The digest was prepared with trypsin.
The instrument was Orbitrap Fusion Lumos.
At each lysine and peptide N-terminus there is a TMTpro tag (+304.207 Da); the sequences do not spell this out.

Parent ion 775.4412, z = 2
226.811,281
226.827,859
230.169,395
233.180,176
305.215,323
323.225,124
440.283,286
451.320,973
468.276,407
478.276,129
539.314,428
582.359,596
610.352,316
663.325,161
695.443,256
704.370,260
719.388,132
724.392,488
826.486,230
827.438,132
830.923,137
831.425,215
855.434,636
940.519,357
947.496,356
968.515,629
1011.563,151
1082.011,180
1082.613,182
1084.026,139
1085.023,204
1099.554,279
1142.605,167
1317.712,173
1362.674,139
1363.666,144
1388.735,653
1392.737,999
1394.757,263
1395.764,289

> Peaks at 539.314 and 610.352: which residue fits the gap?
The match is alanine (A): gap 71.038, residue mass 71.037.

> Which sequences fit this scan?
* YAANMLMK (confident)

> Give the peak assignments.
451.320 y1+
582.359 y2+
695.443 y3+
826.486 y4+
940.519 y5+
1011.563 y6+
1082.613 y7+
468.276 b1+
539.314 b2+
610.352 b3+
724.392 b4+
855.434 b5+
968.515 b6+
1099.554 b7+
440.283 a1+
827.438 a5+
305.215 whole tag

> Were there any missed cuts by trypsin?
The peptide contains none.